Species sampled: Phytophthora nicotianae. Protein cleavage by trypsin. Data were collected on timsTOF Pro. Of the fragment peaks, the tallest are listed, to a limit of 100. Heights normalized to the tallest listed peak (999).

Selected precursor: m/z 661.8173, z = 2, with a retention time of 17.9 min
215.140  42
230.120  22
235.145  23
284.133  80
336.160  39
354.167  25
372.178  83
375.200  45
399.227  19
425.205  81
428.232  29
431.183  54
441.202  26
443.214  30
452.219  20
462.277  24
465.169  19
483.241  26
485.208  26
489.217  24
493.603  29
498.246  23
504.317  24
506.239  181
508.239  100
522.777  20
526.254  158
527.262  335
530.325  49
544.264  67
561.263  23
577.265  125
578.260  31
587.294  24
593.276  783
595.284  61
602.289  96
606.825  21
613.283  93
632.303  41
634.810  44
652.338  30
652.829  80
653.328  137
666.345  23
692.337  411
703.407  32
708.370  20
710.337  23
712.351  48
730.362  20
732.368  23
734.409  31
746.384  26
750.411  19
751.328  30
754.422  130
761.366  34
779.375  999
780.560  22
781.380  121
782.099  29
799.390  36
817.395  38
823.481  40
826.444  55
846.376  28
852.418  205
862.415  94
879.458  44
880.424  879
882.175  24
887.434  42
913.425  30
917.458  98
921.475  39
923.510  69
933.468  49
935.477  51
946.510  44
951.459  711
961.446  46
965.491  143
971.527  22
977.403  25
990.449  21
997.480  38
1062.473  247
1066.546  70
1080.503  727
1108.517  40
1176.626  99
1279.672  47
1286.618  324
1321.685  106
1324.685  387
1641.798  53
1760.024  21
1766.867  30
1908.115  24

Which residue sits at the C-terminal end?
R, that is, arginine.

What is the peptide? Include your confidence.
ELEATSVSMEAR
Match confidence: almost certain, 99%

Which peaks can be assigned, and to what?
215.140 is a2, 354.167 is b3-H2O, 372.178 is b3, 375.200 is y3, 425.205 is b4-H2O, 443.214 is b4, 489.217 is y4-NH3, 506.239 is y4, 526.254 is b5-H2O, 544.264 is b5, 593.276 is y5, 613.283 is b6-H2O, 692.337 is y6, 712.351 is b7-H2O, 730.362 is b7, 761.366 is y7-H2O, 779.375 is y7, 799.390 is b8-H2O, 817.395 is b8, 862.415 is y8-H2O, 880.424 is y8, 951.459 is y9, 1080.503 is y10

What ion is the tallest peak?
At m/z 779.375 the ion is y7, which denotes the last 7 residues (SVSMEAR), charge 1+.

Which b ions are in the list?
b3, b4, b5, b7 and b8.

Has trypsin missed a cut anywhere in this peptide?
Zero missed sites.